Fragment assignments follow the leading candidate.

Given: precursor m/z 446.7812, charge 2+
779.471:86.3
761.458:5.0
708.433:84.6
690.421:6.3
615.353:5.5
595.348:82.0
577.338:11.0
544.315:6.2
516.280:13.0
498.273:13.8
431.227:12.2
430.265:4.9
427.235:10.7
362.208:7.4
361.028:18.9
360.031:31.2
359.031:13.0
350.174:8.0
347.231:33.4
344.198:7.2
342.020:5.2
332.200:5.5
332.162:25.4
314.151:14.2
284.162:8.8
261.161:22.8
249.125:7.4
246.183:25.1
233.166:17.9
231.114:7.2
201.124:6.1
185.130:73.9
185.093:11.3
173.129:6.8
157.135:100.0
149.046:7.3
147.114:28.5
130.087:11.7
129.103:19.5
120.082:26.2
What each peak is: y1 +K 147.114, y2 +V 246.183, y3 +T 347.231, y5 +FT 595.348, y6 +I 708.433, y7 +A 779.471, b2 +IA 185.130, y1-H2O 129.103, y1-NH3 130.087, y4-H2O 430.265, y5-H2O 577.338, y6-H2O 690.421, y7-H2O 761.458, a2 157.135, int(TV-CO) 173.129, int(TV) 201.124, int(FT-H2O) 231.114, int(IF-CO) 233.166, int(FT) 249.125, int(IF) 261.161, int(FTT-H2O) 332.162, int(AIF) 332.200, int(IFT-H2O) 344.198, int(FTT) 350.174, int(IFT) 362.208, imm(F) 120.082
Possible identities:
- IAIFTTVK (prob. 0.99)
Molecular formula: C43H73N9O11; Precursor error: +5.5 ppm; Explained intensity: 81%; Backbone bonds with an ion: 6 of 7; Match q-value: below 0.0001; Observed mass: 891.548 Da

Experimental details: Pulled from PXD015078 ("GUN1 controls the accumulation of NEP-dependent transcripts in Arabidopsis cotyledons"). Biological source: Arabidopsis thaliana. Sample details: strain: Col-0; genotype: wild type; material: seedlings (cotyledons); treatment: lincomycin; time: 6 days after sowing; extract: soluble protein fraction. Peptides were produced with trypsin as the protease. Data acquired on Q Exactive.